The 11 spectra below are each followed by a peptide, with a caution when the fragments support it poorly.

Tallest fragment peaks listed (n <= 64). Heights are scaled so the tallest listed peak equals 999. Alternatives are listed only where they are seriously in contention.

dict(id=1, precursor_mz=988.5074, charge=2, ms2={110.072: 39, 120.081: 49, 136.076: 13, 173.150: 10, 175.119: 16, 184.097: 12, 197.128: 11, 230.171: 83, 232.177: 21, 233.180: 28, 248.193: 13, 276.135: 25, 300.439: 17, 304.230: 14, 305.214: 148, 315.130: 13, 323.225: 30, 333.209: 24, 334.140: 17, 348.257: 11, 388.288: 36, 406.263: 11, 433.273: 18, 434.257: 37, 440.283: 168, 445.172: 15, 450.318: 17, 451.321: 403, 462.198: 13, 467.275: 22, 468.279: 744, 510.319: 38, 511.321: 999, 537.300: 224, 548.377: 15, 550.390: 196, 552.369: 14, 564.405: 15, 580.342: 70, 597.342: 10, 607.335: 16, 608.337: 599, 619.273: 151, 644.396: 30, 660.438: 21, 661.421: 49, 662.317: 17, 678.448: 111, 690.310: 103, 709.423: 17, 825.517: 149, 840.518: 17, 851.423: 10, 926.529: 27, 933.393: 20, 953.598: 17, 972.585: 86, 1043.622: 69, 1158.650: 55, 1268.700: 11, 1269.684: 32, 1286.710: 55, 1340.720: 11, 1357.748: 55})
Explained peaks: 451.321 y1+ +K[+304.2071], 550.390 y2+ +V, 678.448 y3+ +Q, 825.517 y4+ +F, 972.585 y5+ +F, 1043.622 y6+ +A, 1158.650 y7+ +D, 1286.710 y8+ +Q, 1357.748 y9+ +A, 468.279 b1+ +[+304.2071]-Y, 619.273 b2+ +C[+47.9847], 690.310 b3+ +A, 933.393 b5+ +QD, 660.438 y3-H2O+, 661.421 y3-NH3+, 1268.700 y8-H2O+, 1269.684 y8-NH3+, 1340.720 y9-NH3+, 440.283 a1+, 662.317 a3+, 276.135 int. FQ, 315.130 int. AQD, 334.140 int. DAF, 462.198 int. QDAF, 120.081 immonium F, 136.076 immonium Y, 305.214 cleaved tag
Leading candidate: [+304.2071]-YC[+47.9847]AQDAFFQVK[+304.2071]
Confidence: 0.40
Close rivals: something else (prob. 0.60)
Measured neutral mass: 1975.000 Da

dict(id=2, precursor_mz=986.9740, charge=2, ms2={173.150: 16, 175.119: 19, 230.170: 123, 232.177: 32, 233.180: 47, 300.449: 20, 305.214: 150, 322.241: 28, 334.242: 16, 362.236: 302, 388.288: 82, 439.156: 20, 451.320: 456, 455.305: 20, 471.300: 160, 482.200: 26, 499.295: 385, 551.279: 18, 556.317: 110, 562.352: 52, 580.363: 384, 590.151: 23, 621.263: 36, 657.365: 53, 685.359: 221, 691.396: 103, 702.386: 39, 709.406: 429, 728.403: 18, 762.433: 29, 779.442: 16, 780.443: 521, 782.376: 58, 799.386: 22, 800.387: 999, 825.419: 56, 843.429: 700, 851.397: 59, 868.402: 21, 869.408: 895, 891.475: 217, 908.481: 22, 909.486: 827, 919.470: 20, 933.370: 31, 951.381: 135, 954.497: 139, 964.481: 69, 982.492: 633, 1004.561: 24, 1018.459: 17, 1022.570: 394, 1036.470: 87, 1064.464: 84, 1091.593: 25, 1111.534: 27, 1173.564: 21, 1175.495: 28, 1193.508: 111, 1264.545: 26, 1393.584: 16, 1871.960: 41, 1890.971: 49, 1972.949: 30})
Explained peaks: 451.320 y1+ +K[+304.2071], 580.363 y2+ +E, 709.406 y3+ +E, 780.443 y4+ +A, 909.486 y5+ +E, 1022.570 y6+ +I, 1173.564 y7+ +C[+47.9847], 362.236 b1+ +[+304.2071]-G, 499.295 b2+ +H, 556.317 b3+ +G, 685.359 b4+ +E, 800.387 b5+ +D, 951.381 b6+ +C[+47.9847], 1064.464 b7+ +I, 1193.508 b8+ +E, 1264.545 b9+ +A, 1393.584 b10+ +E, 562.352 y2-H2O+, 691.396 y3-H2O+, 762.433 y4-H2O+, 891.475 y5-H2O+, 1004.561 y6-H2O+, 782.376 b5-H2O+, 933.370 b6-H2O+, 1175.495 b8-H2O+, 334.242 a1+, 471.300 a2+, 657.365 a4+, 1036.470 a7+, 1972.949 p+, 439.156 int. HGED, 305.214 cleaved tag
Leading candidate: [+304.2071]-GHGEDC[+47.9847]IEAEEK[+304.2071]
Confidence: 0.40
Close rivals: something else (prob. 0.60)
Measured neutral mass: 1971.933 Da

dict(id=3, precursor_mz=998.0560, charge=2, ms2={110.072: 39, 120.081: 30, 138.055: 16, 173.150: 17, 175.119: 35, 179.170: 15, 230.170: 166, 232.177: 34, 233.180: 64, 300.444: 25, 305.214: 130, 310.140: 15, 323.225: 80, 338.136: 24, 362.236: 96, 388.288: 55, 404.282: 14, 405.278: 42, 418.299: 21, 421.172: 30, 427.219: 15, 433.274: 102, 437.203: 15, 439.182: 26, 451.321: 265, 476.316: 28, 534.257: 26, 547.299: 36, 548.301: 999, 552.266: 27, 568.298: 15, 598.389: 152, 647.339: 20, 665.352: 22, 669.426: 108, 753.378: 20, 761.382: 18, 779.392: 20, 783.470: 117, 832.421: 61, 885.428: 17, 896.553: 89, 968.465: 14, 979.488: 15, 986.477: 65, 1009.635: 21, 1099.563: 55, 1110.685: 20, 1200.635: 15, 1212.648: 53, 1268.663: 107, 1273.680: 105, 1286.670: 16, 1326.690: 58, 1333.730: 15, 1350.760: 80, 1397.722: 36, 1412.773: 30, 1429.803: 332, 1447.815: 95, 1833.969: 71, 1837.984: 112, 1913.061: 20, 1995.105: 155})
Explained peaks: 451.321 y1+ +K[TMTpro], 598.389 y2+ +F, 669.426 y3+ +A, 783.470 y4+ +N, 896.553 y5+ +L, 1009.635 y6+ +I, 1110.685 y7+ +T, 1350.760 y9+ +E[Dehydrated]E, 1447.815 y10+ +P, 362.236 b1+ +[TMTpro]-G, 433.274 b2+ +A, 548.301 b3+ +D, 885.428 b6+ +PE[Dehydrated]E, 986.477 b7+ +T, 1099.563 b8+ +I, 1212.648 b9+ +L, 1326.690 b10+ +N, 1397.722 b11+ +A, 1333.730 y9-NH3+, 1429.803 y10-H2O+, 968.465 b7-H2O+, 405.278 a2+, 1995.105 p+, 338.136 int. PE[Dehydrated]E, 439.182 int. PE[Dehydrated]ET, 552.266 int. PE[Dehydrated]ETI, 665.352 int. PE[Dehydrated]ETIL, 120.081 immonium F, 305.214 cleaved tag
Leading candidate: [TMTpro]-GADPE[Dehydrated]ETILNAFK[TMTpro]
Confidence: 0.45
Close rivals: [TMTpro]-GADPEE[Dehydrated]TILNAFK[TMTpro] (prob. 0.45)
The site of the modification is ambiguous.
Taxon: Homo sapiens
Measured neutral mass: 1994.097 Da

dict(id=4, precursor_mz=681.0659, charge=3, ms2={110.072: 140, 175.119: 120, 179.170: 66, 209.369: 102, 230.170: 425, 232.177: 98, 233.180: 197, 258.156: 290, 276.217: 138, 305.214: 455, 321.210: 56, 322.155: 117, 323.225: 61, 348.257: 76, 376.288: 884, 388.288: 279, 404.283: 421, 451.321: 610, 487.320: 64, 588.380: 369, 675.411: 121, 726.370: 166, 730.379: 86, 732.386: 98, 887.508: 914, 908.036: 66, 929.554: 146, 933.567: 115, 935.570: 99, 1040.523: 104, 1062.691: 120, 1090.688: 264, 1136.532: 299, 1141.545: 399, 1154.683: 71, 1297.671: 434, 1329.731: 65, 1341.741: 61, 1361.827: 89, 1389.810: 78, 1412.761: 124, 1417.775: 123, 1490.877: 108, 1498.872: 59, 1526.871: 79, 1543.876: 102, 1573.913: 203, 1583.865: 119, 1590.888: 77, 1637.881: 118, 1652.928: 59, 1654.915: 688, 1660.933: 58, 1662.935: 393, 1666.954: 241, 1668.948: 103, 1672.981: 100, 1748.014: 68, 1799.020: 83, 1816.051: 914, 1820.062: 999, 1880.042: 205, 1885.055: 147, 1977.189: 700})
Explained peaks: 451.321 y1+ +K[TMTpro], 588.380 y2+ +H, 887.508 y4+ +PW[Oxidation], 1490.877 y8+, 404.283 b1+ +[TMTpro]-V, 1154.683 b6+, 1573.913 y9-CH4SO+, 487.320 b2-CH4SO+, 1090.688 b6-CH4SO+, 1389.810 b8-CH4SO+, 1526.871 b9-CH4SO+, 376.288 a1+, 110.072 immonium H, 305.214 cleaved tag
Leading candidate: [TMTpro]-VM[Oxidation]GGGK[TMTpro]PW[Oxidation]HK[TMTpro]
Confidence: 0.50
Close rivals: [TMTpro]-VM[Oxidation]GGGK[TMTpro]P[Oxidation]WHK[TMTpro] (prob. 0.15); something else (prob. 0.35)
The site of the modification is ambiguous.
Measured neutral mass: 2040.176 Da

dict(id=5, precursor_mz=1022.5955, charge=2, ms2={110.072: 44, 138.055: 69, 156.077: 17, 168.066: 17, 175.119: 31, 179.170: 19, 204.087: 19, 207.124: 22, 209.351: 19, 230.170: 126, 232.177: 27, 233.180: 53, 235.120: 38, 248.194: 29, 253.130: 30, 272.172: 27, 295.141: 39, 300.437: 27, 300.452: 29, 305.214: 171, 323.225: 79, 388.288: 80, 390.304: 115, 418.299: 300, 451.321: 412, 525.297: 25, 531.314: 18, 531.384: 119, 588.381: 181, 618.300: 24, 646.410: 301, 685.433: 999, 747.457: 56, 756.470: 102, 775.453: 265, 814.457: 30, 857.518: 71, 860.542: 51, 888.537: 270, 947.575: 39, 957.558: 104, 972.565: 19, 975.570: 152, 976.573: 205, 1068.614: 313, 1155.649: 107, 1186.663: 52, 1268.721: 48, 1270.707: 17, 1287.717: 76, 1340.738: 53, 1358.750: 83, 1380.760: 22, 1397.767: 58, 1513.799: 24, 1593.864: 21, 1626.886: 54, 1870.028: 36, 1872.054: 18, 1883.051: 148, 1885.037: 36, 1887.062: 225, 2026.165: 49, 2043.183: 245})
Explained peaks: 451.321 y1+ +K[TMTpro], 588.381 y2+ +H, 685.433 y3+ +P, 756.470 y4+ +A, 857.518 y5+ +T, 1068.614 y7+ +PN, 1155.649 y8+ +S, 1268.721 y9+ +L, 1397.767 y10+ +E, 418.299 b1+ +[TMTpro]-L, 531.384 b2+ +L, 646.410 b3+ +D, 775.453 b4+ +E, 888.537 b5+ +L, 975.570 b6+ +S, 1186.663 b8+ +PN, 1287.717 b9+ +T, 1358.750 b10+ +A, 957.558 b6-H2O+, 1340.738 b10-H2O+, 390.304 a1+, 747.457 a4+, 860.542 a5+, 947.575 a6+, 2043.183 p+, 207.124 int. PH-CO, 235.120 int. PH, 618.300 int. PNTAPH, 110.072 immonium H, 305.214 cleaved tag, 976.573 b6+ isotope
Leading candidate: [TMTpro]-LLDELSPNTAPHK[TMTpro] isolated at M+1
Confidence: 0.99
Formula: C79[13C]14H153N19[15N]4O27
Taxon: Homo sapiens
Measured neutral mass: 2043.176 Da (M+1 peak)
Order not fixed by the main ion series: P7-N8

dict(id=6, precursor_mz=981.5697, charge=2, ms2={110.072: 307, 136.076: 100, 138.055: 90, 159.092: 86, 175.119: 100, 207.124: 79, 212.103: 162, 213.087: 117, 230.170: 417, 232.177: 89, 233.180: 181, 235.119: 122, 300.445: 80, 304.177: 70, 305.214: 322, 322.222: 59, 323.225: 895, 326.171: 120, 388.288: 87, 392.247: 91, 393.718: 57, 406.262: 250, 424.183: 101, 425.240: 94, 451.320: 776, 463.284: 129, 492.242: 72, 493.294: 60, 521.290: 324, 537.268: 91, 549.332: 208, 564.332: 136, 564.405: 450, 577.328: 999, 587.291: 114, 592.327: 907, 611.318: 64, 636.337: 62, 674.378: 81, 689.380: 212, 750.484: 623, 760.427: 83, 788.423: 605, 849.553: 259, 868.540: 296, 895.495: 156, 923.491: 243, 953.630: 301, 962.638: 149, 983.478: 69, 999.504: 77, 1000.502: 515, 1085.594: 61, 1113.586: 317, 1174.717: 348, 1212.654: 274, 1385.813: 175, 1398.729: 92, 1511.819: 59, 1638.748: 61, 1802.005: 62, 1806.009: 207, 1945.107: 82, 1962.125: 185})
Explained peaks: 451.320 y1+ +K[TMTpro], 564.405 y2+ +L, 750.484 y3+ +W, 849.553 y4+ +V, 962.638 y5+ +I, 1174.717 y7+ +PD, 1385.813 y9+ +PN, 406.262 b1+ +[TMTpro]-T, 463.284 b2+ +G, 577.328 b3+ +N, 674.378 b4+ +P, 788.423 b5+ +N, 1000.502 b7+ +PD, 1113.586 b8+ +I, 1212.654 b9+ +V, 1398.729 b10+ +W, 1511.819 b11+ +L, 983.478 b7-NH3+, 549.332 a3+, 760.427 a5+, 1085.594 a8+, 1962.125 p+, 212.103 int. NP, 213.087 int. PD, 326.171 int. PDI, 424.183 int. PNPD, 425.240 int. PDIV, 537.268 int. PNPDI, 611.318 int. PDIVW, 636.337 int. PNPDIV, 159.092 immonium W, 305.214 cleaved tag
Leading candidate: [TMTpro]-TGNPNPDIVWLK[TMTpro]
Confidence: 0.99
Formula: C78[13C]14H146N18[15N]4O24
Taxon: Homo sapiens
Measured neutral mass: 1961.125 Da
Order not fixed by the main ion series: P6-D7

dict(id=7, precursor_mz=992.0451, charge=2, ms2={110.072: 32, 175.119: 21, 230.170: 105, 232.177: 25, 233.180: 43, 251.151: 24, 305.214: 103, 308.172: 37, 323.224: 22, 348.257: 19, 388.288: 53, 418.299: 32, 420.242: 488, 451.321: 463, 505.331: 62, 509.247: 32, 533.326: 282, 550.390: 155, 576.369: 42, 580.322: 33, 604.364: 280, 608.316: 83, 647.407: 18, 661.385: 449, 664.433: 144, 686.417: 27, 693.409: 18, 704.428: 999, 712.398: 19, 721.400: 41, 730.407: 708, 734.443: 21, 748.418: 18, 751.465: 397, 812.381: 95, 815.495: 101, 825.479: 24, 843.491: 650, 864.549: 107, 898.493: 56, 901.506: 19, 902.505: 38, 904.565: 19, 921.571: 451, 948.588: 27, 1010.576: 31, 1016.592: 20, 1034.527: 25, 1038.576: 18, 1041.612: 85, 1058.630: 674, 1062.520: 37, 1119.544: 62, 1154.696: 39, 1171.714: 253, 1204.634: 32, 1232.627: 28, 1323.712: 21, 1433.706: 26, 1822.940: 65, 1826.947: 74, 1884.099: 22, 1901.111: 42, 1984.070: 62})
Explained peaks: 451.321 y1+ +K[+304.2071], 550.390 y2+ +V, 664.433 y3+ +N, 751.465 y4+ +S, 864.549 y5+ +L, 921.571 y6+ +G, 1058.630 y7+ +H, 1171.714 y8+ +I, 420.242 b1+ +[+304.2071]-D, 533.326 b2+ +L, 604.364 b3+ +A, 661.385 b4+ +G, 812.381 b5+ +C[+47.9847], 1062.520 b7+ +IH, 1119.544 b8+ +G, 1232.627 b9+ +L, 1433.706 b11+ +SN, 647.407 y3-NH3+, 734.443 y4-NH3+, 1041.612 y7-NH3+, 1154.696 y8-NH3+, 505.331 a2+, 576.369 a3+, 1034.527 a7+, 1204.634 a9+, 251.151 int. IH, 308.172 int. IHG, 110.072 immonium H, 305.214 cleaved tag
Leading candidate: [+304.2071]-DLAGC[+47.9847]IHGLSNVK[+304.2071]
Confidence: 0.40
Close rivals: something else (prob. 0.60)
Measured neutral mass: 1982.076 Da

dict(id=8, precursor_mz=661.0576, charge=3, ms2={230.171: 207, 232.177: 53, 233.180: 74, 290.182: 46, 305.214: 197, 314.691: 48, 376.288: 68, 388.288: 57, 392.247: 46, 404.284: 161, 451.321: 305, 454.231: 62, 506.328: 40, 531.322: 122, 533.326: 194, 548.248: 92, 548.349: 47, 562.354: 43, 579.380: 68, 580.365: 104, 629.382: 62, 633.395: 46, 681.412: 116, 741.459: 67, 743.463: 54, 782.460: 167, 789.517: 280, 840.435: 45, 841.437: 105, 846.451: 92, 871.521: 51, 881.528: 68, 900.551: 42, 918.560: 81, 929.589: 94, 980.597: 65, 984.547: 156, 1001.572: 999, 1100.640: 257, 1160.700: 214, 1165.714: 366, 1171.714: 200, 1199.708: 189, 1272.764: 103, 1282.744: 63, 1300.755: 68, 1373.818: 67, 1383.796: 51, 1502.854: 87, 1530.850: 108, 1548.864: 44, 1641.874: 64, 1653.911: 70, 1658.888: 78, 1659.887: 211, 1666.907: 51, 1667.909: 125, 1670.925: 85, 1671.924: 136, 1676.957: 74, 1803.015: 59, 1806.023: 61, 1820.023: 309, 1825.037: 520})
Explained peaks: 451.321 y1+ +K[TMTpro], 580.365 y2+ +E, 681.412 y3+ +T, 782.460 y4+ +T, 881.528 y5+ +V, 980.597 y6+ +V, 392.247 b1+ +[TMTpro]-S, 548.349 b2+ +R, 1001.572 b6+, 1100.640 b7+ +V, 1199.708 b8+ +V, 1300.755 b9+ +T, 1530.850 b11+ +TE, 562.354 y2-H2O+, 531.322 b2-NH3+, 314.691 b3-NH3++, 741.459 b4-NH3+, 984.547 b6-NH3+, 1282.744 b9-H2O+, 1383.796 b10-H2O+, 1171.714 a8+, 1272.764 a9+, 1502.854 a11+, 454.231 int. PLQD, 305.214 cleaved tag
Leading candidate: [TMTpro]-SRPLQDVVTTEK[TMTpro]
Confidence: 0.99
Formula: C74[13C]14H151N19[15N]4O27
Taxon: Homo sapiens
Measured neutral mass: 1980.151 Da
Order not fixed by the main ion series: P3-D6

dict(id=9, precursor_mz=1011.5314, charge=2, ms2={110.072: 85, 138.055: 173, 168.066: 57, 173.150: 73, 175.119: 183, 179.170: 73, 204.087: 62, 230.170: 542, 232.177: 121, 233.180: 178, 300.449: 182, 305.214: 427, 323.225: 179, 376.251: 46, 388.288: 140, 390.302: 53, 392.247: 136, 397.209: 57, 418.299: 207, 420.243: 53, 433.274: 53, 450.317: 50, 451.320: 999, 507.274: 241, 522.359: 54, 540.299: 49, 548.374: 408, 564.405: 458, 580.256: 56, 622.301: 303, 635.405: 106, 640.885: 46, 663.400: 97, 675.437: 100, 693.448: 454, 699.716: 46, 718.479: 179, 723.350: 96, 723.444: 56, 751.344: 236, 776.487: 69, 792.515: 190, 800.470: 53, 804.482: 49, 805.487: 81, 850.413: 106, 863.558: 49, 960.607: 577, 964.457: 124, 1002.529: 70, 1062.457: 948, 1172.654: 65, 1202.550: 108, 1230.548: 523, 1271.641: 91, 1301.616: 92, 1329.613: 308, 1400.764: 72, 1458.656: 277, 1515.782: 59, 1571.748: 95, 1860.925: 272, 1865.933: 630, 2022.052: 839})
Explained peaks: 451.320 y1+ +K[TMTpro], 564.405 y2+ +L, 693.448 y3+ +E, 792.515 y4+ +V, 863.558 y5+ +A, 960.607 y6+ +P, 1172.654 y8+ +D[Dehydrated]D, 1400.764 y10+ +EV, 1515.782 y11+ +D, 392.247 b1+ +[TMTpro]-S, 507.274 b2+ +D, 622.301 b3+ +D, 751.344 b4+ +E, 850.413 b5+ +V, 1062.457 b7+ +D[Dehydrated]D, 1230.548 b9+ +PA, 1329.613 b10+ +V, 1458.656 b11+ +E, 1571.748 b12+ +L, 675.437 y3-H2O+, 723.350 a4+, 1202.550 a9+, 1301.616 a10+, 1002.529 p-H2O++, 2022.052 p+, 397.209 int. PAVE, 305.214 cleaved tag
Leading candidate: [TMTpro]-SDDEVD[Dehydrated]DPAVELK[TMTpro]
Confidence: 0.45
Close rivals: [TMTpro]-SDDEVDD[Dehydrated]PAVELK[TMTpro] (prob. 0.45)
The site of the modification is ambiguous.
Taxon: Homo sapiens
Measured neutral mass: 2021.048 Da

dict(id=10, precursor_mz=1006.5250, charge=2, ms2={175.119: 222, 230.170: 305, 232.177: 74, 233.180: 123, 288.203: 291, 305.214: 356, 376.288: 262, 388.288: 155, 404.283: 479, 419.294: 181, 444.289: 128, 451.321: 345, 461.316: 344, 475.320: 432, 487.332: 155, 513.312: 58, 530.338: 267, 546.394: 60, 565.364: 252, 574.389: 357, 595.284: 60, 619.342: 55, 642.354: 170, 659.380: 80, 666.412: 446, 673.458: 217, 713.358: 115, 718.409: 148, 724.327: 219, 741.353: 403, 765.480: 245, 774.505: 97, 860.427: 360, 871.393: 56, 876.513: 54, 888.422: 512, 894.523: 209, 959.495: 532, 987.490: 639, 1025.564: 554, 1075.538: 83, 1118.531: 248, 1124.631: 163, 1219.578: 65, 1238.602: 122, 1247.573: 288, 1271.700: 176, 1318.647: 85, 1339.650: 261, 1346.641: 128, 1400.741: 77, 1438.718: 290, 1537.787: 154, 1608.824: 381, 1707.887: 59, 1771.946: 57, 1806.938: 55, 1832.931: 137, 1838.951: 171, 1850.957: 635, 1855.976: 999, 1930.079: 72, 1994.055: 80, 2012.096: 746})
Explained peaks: 451.321 y1+ +K[+304.2071], 565.364 y2+ +N, 666.412 y3+ +T, 765.480 y4+ +V, 894.523 y5+ +E, 1025.564 y6+ +M, 1124.631 y7+ +V, 1271.700 y8+ +F, 1400.741 y9+ +E, 461.316 b1+ +[+304.2071]-R, 741.353 b3+ +C[+47.9847]E, 888.422 b4+ +F, 987.490 b5+ +V, 1118.531 b6+ +M, 1247.573 b7+ +E, 1346.641 b8+ +V, 876.513 y5-H2O+, 595.284 b2-NH3+, 724.327 b3-NH3+, 871.393 b4-NH3+, 713.358 a3+, 860.427 a4+, 959.495 a5+, 1219.578 a7+, 1318.647 a8+, 305.214 cleaved tag
Leading candidate: [+304.2071]-RC[+47.9847]EFVMEVTNK[+304.2071]
Confidence: 0.40
Close rivals: something else (prob. 0.60)
Measured neutral mass: 2011.035 Da

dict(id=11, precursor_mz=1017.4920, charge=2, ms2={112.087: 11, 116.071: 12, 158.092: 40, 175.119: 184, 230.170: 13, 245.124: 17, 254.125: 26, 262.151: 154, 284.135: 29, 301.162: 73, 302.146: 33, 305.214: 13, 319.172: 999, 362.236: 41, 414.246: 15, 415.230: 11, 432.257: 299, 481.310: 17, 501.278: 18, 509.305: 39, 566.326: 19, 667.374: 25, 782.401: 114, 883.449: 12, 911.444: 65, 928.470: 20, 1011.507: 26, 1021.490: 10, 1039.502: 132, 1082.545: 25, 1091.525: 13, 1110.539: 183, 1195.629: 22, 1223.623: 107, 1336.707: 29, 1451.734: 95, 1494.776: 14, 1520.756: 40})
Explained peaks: 175.119 y1+ +R, 262.151 y2+ +S, 319.172 y3+ +G, 432.257 y4+ +L, 362.236 b1+ +[+304.2071]-G, 509.305 b2+ +F, 566.326 b3+ +G, 667.374 b4+ +T, 782.401 b5+ +D, 911.444 b6+ +E, 1039.502 b7+ +Q, 1110.539 b8+ +A, 1223.623 b9+ +I, 1336.707 b10+ +I, 1451.734 b11+ +D, 158.092 y1-NH3+, 245.124 y2-NH3+, 301.162 y3-H2O+, 302.146 y3-NH3+, 414.246 y4-H2O+, 415.230 y4-NH3+, 1021.490 b7-H2O+, 481.310 a2+, 883.449 a6+, 1011.507 a7+, 1082.545 a8+, 1195.629 a9+, 112.087 immonium R-NH3, 305.214 cleaved tag
Leading candidate: [+304.2071]-GFGTDEQAIIDC[+47.9847]LGSR
Confidence: 0.40
Close rivals: something else (prob. 0.60)
Measured neutral mass: 2032.969 Da

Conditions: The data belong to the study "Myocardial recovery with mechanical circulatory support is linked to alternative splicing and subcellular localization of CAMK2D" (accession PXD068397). The sample was prepared from Homo sapiens. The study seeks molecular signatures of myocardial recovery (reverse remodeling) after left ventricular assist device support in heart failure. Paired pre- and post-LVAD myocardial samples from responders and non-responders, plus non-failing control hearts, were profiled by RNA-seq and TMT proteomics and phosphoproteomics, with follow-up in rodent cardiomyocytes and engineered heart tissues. Peptides were generated by digestion with trypsin. Which instrument? Q Exactive HF-X. Peaks come from MaxQuant's processed lists, in which most multiply charged fragments are given as 1+.